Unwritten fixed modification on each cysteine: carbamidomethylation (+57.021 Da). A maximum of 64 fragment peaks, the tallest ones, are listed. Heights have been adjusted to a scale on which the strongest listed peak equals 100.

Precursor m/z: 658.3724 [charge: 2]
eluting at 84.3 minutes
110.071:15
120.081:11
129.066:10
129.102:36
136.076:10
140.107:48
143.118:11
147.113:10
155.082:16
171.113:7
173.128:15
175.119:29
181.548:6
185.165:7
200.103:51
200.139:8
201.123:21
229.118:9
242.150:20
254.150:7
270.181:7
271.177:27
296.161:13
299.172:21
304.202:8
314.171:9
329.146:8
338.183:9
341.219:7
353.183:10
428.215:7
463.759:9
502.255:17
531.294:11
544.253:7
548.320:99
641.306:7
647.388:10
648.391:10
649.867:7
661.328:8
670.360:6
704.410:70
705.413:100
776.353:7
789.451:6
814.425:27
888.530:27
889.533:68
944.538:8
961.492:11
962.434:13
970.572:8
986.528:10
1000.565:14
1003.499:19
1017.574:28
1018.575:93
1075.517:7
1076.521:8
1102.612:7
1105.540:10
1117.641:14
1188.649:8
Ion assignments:
| m/z | ion |
|---|---|
| 175.119 | y1 |
| 338.183 | y2 |
| 548.320 | y4 |
| 647.388 | y5 |
| 704.410 | y6 |
| 888.530 | y7 |
| 1017.574 | y8 |
| 129.066 | b2 |
| 200.103 | b3 |
| 299.172 | b4 |
| 428.215 | b5 |
| 531.294 | y4-NH3 |
| 271.177 | a4 |
| 254.150 | internal GVP |
| 341.219 | internal K[Propionyl]GV |
| 136.076 | immonium Y |
Possible sequences:
- AGAVEK[Propionyl]GVPLYR (0.90)
Modified residues: propionylation on K6
Formula: C60H98N16O17
Share of listed intensity explained: 35%
Protein: Alpha-enolase (ENO1, P06733)
Protein's organism: Homo sapiens
Neutral mass: 1314.730 Da

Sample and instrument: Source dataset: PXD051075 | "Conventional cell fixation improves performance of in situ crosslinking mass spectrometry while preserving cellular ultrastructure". Organisms in this study: Escherichia coli and Homo sapiens. Sample conditions: strain: A549; material: cells; treatment: no fixation; dose: 1 mM labeling reagent; time: 30 min labeling; medium: Ham's F-12K with 10% FBS. Proteins were proteolysed with trypsin. Instrument: Orbitrap Eclipse (fragmentation by HCD).